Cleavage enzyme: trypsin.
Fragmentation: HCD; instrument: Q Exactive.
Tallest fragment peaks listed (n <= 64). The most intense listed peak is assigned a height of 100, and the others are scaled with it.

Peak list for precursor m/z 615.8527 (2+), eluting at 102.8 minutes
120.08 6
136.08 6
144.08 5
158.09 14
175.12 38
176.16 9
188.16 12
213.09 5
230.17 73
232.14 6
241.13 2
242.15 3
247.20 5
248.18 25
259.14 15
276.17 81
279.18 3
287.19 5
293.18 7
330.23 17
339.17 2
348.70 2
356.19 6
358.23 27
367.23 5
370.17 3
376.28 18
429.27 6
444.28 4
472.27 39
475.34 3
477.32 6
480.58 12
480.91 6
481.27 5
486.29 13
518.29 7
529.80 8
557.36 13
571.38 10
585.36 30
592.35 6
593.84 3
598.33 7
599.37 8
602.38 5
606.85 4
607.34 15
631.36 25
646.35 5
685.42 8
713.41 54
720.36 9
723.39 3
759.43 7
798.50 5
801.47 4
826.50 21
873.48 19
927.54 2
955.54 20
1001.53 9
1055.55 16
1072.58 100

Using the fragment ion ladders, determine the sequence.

The precursor at m/z 615.8527, charge 2+, has a neutral mass of 1229.691 Da.

y series read C-terminus first; origin at water plus a proton (19.018):
y1 175.12: +156.10 = R
y2 276.17: +101.05 = T
y4 518.29: +242.12 = a gap consistent with E + L/I, or N + Q
y5 646.35: +128.06 = Q
y6 759.43: +113.08 = L/I
y7 873.48: +114.05 = N
The last y ion falls 357.22 short of MH+, which corresponds to Q with the terminal +229.16

Series: b; read from: N-terminus; start: a proton (1.007):
b1 358.23: +357.22 = Q with the terminal +229.16
b2 472.27: +114.04 = N
b3 585.36: +113.09 = L/I
b4 713.41: +128.05 = Q
b5 826.50: +113.09 = L/I
b6 955.54: +129.04 = E
Going from the last b ion to the whole peptide (MH+ minus water): 257.15 = a gap consistent with R + T

The matching peptide is [TMT6plex]-QNLQLETR; 1229.693 Da is its calculated mass. The ladders do not distinguish L from I.

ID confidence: 99%
Assigned peaks: 175.12: y1; 276.17: y2; 518.29: y4; 646.35: y5; 759.43: y6; 873.48: y7; 358.23: b1; 472.27: b2; 585.36: b3; 713.41: b4; 826.50: b5; 955.54: b6; 158.09: y1-17; 259.14: y2-17; 330.23: a1; 444.28: a2; 557.36: a3; 685.42: a4; 798.50: a5; 927.54: a6; 606.85: p-18^2; 607.34: p-17^2; 242.15: internal-LQ; 356.19: internal-NLQ; 230.17: intact tag